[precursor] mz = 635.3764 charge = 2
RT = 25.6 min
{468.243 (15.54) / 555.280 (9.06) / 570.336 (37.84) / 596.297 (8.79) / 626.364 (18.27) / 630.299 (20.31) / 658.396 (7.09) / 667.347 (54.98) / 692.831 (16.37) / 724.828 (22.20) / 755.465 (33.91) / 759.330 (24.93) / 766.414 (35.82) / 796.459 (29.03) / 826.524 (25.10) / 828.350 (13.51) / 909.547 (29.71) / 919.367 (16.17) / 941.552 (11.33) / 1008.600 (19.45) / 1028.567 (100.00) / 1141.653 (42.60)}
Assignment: KLSDAPLAIVDK [99%]
Mods: none; Monoisotopic mass: 1268.7340 Da; Explained intensity: 46%; Cleavages seen: 6 of 11; Neutral mass: 1268.738 Da; Residues whose order the peaks leave open: S3-A5, P6-A8, D11-K12
Annotated peaks: 1028.567 [y10], 1141.653 [y11], 755.465 [y7], 909.547 [b9], 796.459 [b8], 1008.600 [b10], 626.364 [p-H2O++]

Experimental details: The sample derives from Arabidopsis thaliana. In vivo substrate trapping of the chloroplast chaperone CLPC1 in Arabidopsis thaliana. Rosette leaf extracts from plants expressing STREPII-tagged CLPC1 wild type or a Walker B trap mutant were affinity purified and analysed by gel-slice LC-MS/MS to find enriched interactors. Sample details: material: rosette leaf, StrepTactin affinity eluate. Protease: trypsin. Mass spectrometer used: Q Exactive.